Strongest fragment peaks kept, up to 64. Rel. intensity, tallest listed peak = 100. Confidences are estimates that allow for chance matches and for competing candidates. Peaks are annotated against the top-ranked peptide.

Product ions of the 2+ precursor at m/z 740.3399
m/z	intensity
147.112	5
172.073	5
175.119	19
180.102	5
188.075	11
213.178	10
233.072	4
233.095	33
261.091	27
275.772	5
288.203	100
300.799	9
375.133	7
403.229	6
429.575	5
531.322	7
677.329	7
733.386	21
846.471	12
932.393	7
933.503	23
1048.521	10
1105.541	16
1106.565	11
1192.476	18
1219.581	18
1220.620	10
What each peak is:
- 172.073: internal-NG
- 175.119: y1
- 233.095: a2
- 261.091: b2
- 288.203: y2
- 375.133: b3
- 403.229: y3
- 531.322: y4
- 733.386: y6
- 846.471: y7
- 933.503: y8
- 1048.521: y9
- 1105.541: y10
- 1192.476: b11
- 1219.581: y11
Leading candidate: MENGDSLSDKDLR
Reliability: confident
Mods: none
Precursor mass error: -1.3 ppm
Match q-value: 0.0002
Neutral mass: 1478.665 Da
Order not shown by the fragments: M1-E2, S8-D9

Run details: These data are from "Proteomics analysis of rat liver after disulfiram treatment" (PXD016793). Sample organism: Rattus norvegicus. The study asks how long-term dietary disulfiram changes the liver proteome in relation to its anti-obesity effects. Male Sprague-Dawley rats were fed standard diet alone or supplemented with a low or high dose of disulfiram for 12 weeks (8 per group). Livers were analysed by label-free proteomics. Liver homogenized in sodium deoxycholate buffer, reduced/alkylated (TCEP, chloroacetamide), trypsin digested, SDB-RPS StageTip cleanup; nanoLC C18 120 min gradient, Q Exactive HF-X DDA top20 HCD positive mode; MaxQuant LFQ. Sample details: strain: Sprague-Dawley; material: liver; treatment: disulfiram; dose: 100 mg/kg body weight; medium: standard diet; time: 12 weeks. Digestion of the proteins employed trypsin. Peptide fragmentation: HCD.